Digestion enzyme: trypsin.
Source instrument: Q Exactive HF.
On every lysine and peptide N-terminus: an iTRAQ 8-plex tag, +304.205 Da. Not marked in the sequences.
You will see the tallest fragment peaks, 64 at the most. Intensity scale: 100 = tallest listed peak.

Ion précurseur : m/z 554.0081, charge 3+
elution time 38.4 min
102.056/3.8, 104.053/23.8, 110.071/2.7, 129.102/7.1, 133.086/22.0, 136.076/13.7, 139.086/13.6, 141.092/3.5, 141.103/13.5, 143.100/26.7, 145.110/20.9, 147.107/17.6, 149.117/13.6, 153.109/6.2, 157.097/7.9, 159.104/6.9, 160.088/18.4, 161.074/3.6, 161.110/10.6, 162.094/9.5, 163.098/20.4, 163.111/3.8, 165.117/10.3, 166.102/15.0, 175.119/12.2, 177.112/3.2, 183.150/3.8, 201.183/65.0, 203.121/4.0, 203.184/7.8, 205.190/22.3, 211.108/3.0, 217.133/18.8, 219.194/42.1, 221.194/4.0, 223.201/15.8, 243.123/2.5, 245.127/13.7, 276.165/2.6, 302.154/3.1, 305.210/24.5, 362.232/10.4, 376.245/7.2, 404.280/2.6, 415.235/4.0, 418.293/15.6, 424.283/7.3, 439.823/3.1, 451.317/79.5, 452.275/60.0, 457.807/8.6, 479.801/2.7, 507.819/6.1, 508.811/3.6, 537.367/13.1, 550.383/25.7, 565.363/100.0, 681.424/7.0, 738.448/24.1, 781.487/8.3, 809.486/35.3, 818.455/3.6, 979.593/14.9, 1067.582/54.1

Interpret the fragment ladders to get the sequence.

Taking the precursor at m/z 554.0081 with its charge of 3+, we get a neutral mass of 1659.002 Da.

The y-ion series, read from the C-terminus, with a start of 19.018 (water plus a proton):
y1 451.317: +432.299 = K(+304.21)
y2 550.383: +99.066 = V
y3 681.424: +131.041 = M
y4 738.448: +57.024 = G
End of the y ladder to MH+: 921.56 = a gap, not read here

b ladder, starting at 1.007 for a proton, read from the N-terminus:
b1 452.275: +451.268 = F with the terminal +304.21
b2 565.363: +113.088 = L/I
b4 809.486: +244.123 = a mass that would fit F + P, or L/I + M
b6 979.593: +170.107 = a mass that would fit A + V, or G + L/I
Step from the last b ion to MH+ less water: 662.41 = a gap, not read here

From b 809.486, y 738.448 and the neutral mass: 113.08 = L/I

Partial sequence: FL<gap 244.123>LGMVK. L is written for L/I.

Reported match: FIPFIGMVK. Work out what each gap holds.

PF accounts for the 244.123 gap (calc. 244.121).
Whole peptide: calculated 1659.004 Da, measured 1659.002.

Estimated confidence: firm
Peak assignments: y1 +K = 451.317, y2 +V = 550.383, y3 +M = 681.424, y4 +G = 738.448, b1 +F = 452.275, b2 +I = 565.363, b4 +PF = 809.486, b6 +IG = 979.593, a1 = 424.283, a2 = 537.367, a4 = 781.487, int. IGM = 302.154, int. PFIG = 415.235, imm. M = 104.053, tag ion = 305.210